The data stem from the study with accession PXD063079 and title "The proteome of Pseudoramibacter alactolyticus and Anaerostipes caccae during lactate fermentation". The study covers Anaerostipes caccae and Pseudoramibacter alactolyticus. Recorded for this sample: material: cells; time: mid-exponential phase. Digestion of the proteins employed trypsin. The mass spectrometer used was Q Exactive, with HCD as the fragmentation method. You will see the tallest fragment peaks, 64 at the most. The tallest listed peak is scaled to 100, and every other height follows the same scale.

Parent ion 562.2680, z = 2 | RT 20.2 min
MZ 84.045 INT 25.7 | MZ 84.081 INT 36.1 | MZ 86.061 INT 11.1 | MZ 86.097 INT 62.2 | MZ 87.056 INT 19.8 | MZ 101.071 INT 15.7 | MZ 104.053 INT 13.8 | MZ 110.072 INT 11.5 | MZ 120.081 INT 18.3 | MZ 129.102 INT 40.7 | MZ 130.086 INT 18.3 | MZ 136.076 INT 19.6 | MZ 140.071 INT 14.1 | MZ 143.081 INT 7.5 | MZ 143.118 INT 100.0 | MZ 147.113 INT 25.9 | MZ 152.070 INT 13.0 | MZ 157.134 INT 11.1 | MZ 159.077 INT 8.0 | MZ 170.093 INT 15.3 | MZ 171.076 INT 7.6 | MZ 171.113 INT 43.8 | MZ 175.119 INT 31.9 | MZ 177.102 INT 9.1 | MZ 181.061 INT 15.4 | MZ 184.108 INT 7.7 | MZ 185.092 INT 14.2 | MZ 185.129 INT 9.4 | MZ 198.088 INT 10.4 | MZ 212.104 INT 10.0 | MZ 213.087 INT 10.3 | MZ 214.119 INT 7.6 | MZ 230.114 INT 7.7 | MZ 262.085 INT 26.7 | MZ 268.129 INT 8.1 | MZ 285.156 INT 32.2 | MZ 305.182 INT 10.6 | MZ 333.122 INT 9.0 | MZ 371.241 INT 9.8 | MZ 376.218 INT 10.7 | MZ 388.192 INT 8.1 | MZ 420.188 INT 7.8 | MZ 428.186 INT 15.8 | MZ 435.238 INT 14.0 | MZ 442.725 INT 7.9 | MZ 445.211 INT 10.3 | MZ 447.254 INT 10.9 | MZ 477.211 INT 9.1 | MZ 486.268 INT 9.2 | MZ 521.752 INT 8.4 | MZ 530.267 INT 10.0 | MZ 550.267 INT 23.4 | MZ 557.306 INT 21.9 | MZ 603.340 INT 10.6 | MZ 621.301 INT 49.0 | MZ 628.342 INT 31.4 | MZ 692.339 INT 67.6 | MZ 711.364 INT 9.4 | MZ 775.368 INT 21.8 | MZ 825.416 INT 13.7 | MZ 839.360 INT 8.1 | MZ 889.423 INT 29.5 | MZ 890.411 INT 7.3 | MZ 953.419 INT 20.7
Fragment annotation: 175.119 (y1), 435.238 (y3), 550.267 (y4), 621.301 (y5), 692.339 (y6), 420.188 (y7^2+), 953.419 (y8), 477.211 (y8^2+), 171.113 (b2), 285.156 (b3), 371.241 (y3-64), 486.268 (y4-64), 557.306 (y5-64), 628.342 (y6-64), 388.192 (y7-64^2+), 889.423 (y8-64), 445.211 (y8-64^2+), 268.129 (b3-17), 143.118 (a2), 530.267 (precursor-64^2+), 143.081 (internal AA), 214.119 (internal VN), 262.085 (internal NM[Oxidation]), 333.122 (internal NM[Oxidation]A), 86.097 (imm(L/I)), 87.056 (imm(N)), 104.053 (imm(M))
Possible sequences:
1. AVNM[Oxidation]AADM[Oxidation]IR: high, 99%
Chemical formula: C44H78N14O16S2 | Calculated mass: 1122.5162 Da | Explained intensity: 57% | Backbone bonds with an ion: 7 of 9 | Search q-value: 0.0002 | Species: Anaerostipes caccae | Neutral mass: 1122.521 Da